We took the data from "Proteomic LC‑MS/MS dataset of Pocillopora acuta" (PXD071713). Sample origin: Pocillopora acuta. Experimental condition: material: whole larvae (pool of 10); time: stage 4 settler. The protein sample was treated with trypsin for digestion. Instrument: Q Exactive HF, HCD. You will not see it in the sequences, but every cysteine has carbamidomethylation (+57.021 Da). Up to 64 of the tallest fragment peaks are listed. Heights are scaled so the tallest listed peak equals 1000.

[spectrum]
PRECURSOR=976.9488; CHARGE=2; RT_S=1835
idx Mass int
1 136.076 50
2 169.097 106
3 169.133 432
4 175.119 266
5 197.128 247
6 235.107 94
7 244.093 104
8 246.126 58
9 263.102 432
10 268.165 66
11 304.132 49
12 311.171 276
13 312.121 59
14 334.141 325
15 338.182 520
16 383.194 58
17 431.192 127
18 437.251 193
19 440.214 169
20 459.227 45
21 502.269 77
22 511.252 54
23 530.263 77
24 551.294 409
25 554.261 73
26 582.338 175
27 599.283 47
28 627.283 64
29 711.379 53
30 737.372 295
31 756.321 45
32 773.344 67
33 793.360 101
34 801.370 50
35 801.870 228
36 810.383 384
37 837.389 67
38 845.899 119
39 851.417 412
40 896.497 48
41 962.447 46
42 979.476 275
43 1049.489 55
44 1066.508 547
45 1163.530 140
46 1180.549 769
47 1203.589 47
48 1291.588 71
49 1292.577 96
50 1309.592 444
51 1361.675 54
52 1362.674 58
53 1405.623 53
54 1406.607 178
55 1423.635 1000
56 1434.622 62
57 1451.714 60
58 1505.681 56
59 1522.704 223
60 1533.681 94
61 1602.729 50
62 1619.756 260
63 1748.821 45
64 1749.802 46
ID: FDAPVNENSQNWNVYR - 0.99
Calculated mass: 1951.8813 Da
Mass error: +0.9 ppm
Cleavages seen: 14 of 15
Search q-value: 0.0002
From protein: Fibrinogen C-terminal domain-containing protein (pdam_00023543, A0A3M6TLC3)
Position in protein: 118-133
Annotation:
mz,ion
1423.635,y11
1180.549,y9
1066.508,y8
338.182,y2
1309.592,y10
263.102,b2
169.133,internal PV-CO
851.417,y6
551.294,y4
810.383,y13++
334.141,b3
737.372,y5
311.171,internal PVN
979.476,y7
175.119,y1
1619.756,y13
197.128,internal PV
801.870,y13-NH3++
1522.704,y12
437.251,y3
1406.607,y11-NH3
440.214,internal PVNE
1163.530,y9-NH3
431.192,b4
845.899,y14++
169.097,internal AP
244.093,internal NE
1292.577,y10-NH3
235.107,a2
502.269,a5
530.263,b5
554.261,internal PVNEN
1291.588,y10-H2O
837.389,y14-NH3++
773.344,b7
268.165,internal APV
627.283,b6-NH3
383.194,internal DAPV
1505.681,y12-NH3
1049.489,y8-NH3
1405.623,y11-H2O
801.370,y13-H2O++
1602.729,y13-NH3
136.076,immonium Y
962.447,y7-NH3
756.321,b7-NH3